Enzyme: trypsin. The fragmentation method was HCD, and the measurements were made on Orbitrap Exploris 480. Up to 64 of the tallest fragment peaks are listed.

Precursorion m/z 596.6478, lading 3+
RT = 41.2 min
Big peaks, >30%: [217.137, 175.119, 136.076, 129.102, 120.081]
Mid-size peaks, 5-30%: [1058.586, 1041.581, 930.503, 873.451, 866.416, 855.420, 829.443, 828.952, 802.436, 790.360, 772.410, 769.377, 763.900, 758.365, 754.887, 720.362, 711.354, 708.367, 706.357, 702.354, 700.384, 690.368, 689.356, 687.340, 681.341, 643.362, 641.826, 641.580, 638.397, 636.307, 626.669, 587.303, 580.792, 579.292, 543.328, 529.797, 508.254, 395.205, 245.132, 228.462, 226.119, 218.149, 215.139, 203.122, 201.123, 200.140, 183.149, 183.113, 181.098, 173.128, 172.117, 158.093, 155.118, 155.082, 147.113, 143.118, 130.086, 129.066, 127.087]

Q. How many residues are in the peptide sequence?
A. Length: 14 residues.

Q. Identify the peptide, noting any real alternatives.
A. MLEELNKQIEEQKR - 99%

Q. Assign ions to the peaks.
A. 175.119 y1, 689.356 y5, 802.436 y6, 930.503 y7, 1058.586 y8, 529.797 y8 2+, 643.362 y10 2+, 772.410 y12 2+, 828.952 y13 2+, 245.132 b2, 158.093 y1-NH3, 1041.581 y8-NH3, 763.900 y12-NH3 2+, 217.137 a2